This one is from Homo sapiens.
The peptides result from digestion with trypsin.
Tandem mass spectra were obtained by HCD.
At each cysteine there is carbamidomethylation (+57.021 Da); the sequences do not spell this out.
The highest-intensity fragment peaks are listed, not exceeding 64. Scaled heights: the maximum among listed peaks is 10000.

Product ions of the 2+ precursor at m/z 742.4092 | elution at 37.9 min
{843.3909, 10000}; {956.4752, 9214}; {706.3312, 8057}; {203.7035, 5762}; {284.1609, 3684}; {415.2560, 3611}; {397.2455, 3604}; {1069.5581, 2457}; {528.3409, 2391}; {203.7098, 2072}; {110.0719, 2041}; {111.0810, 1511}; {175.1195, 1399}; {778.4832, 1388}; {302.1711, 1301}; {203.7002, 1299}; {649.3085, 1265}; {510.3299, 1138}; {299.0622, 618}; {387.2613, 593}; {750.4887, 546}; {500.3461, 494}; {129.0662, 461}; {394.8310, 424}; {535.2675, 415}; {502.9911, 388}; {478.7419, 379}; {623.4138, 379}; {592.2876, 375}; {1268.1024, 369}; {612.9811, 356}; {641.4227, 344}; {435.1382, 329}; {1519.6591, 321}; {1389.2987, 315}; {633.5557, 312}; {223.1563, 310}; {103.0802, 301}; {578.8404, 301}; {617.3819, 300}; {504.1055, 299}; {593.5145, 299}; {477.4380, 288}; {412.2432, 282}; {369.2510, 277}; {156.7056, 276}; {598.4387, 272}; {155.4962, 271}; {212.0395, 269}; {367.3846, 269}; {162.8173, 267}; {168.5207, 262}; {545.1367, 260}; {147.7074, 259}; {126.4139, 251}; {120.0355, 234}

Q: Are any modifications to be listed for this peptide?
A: No modification to report.

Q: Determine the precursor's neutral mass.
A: Result 1482.804 Da; calc: (m/z − 1.00728) × 2.

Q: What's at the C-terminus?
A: R (arginine).

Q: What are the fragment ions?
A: y1 +R (175.1195); y4 +TVC (535.2675); y5 +G (592.2876); y6 +G (649.3085); y7 +G (706.3312); y8 +H (843.3909); y9 +L (956.4752); y9²⁺ (478.7419); y10 +I (1069.5581); b3 +LST (302.1711); b4 +L (415.2560); b5 +I (528.3409); b6 +L (641.4227); b7 +H (778.4832); b3-H2O (284.1609); b4-H2O (397.2455); b5-H2O (510.3299); b6-H2O (623.4138); a4 (387.2613); a5 (500.3461); a7 (750.4887); immonium H (110.0719)

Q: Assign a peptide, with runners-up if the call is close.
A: LSTLILHGGGTVCR
Reliability: 0.99
Alternatives: none found